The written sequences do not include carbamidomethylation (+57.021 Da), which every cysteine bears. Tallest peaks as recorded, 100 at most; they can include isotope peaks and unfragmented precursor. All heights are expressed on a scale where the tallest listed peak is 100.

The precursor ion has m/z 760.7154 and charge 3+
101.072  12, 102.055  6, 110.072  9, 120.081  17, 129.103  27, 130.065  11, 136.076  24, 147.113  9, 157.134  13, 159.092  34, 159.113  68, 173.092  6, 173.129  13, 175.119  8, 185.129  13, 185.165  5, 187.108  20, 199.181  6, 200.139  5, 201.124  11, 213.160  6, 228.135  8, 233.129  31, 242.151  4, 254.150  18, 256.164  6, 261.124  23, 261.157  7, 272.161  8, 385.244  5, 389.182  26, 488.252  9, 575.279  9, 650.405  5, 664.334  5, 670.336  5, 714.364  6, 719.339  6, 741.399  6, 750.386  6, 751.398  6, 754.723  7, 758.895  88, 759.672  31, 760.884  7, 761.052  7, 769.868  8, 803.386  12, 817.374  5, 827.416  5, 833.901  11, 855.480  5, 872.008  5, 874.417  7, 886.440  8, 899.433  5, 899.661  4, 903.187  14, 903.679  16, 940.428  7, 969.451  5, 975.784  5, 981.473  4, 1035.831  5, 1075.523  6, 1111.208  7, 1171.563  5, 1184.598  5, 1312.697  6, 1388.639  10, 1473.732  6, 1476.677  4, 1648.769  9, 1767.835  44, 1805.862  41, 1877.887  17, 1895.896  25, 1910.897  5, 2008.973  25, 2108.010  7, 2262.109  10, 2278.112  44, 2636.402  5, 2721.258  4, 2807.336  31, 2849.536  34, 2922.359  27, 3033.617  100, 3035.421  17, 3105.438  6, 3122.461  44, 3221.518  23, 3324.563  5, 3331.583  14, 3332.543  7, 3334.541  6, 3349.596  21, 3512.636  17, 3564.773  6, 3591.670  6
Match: ATVLQTQFENYVHSSEGTIR
Match probability: 0.90
Modified residues: none | Formula: C99H154N28O34 | Precursor mass error: +2.7 ppm | Intensity explained: 18% | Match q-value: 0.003 | From protein: ATP-dependent RNA helicase (DDX31, A0A8V1AJY9) | Location: 593-612 | Precursor neutral mass: 2279.124 Da | Order taken from the database: A1-T2, F8-V12, H13-I19
Ions assigned:
y15: 1767.84
y16: 1895.90
y17: 2008.97
Y immonium: 136.08
b3-H2O: 254.15
F immonium: 120.08
y16-H2O: 1877.89
Q immonium: 101.07
y14++: 833.90
y14-H2O: 1648.77
H immonium: 110.07
y13++: 769.87
y8: 886.44
b3: 272.16
y1: 175.12
b2: 173.09
E immonium: 102.06
b4: 385.24

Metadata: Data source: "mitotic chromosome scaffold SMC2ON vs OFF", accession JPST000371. The sample analysed here came from Gallus gallus. Mitotic chromosome scaffolds isolated from SILAC-labelled cells with SMC2 on or off, mixed, digested and analysed by LC-MS/MS with HCD on an LTQ Orbitrap Velos. Conditions of this sample: material: mitotic chromosome scaffold; silac mix: SMC2 on versus SMC2 off. Enzyme: trypsin. Acquisition instrument: LTQ Orbitrap Velos.